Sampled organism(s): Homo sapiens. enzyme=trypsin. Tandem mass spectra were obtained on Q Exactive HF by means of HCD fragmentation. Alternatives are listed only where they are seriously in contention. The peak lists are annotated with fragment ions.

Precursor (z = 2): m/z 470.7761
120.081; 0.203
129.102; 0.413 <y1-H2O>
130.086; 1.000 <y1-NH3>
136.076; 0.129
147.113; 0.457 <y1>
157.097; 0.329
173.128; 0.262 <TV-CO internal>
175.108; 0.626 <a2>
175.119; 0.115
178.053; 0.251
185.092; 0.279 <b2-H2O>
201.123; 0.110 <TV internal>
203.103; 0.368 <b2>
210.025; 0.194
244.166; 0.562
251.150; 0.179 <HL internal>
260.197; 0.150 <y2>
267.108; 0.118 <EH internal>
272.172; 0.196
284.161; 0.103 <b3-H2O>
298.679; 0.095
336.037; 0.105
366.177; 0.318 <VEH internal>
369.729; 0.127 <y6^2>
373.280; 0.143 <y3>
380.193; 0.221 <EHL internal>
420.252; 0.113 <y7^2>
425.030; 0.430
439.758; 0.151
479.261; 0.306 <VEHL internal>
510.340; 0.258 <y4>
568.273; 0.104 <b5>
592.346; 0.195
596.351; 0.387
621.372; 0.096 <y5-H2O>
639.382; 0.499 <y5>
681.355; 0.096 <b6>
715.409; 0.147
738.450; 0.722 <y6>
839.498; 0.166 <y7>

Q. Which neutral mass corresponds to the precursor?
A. 939.538 Da [(m/z − 1.00728) × 2].

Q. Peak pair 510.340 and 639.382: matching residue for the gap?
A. The residue matching the gap of 129.042 is glutamate (E), residue mass 129.043.

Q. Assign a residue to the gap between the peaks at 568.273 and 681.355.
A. The step is 113.082; leucine or isoleucine (L/I) has residue mass 113.084 and matches it.

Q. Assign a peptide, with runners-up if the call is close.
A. TTVEHLLK
Certainty: near certain
Close rivals: none found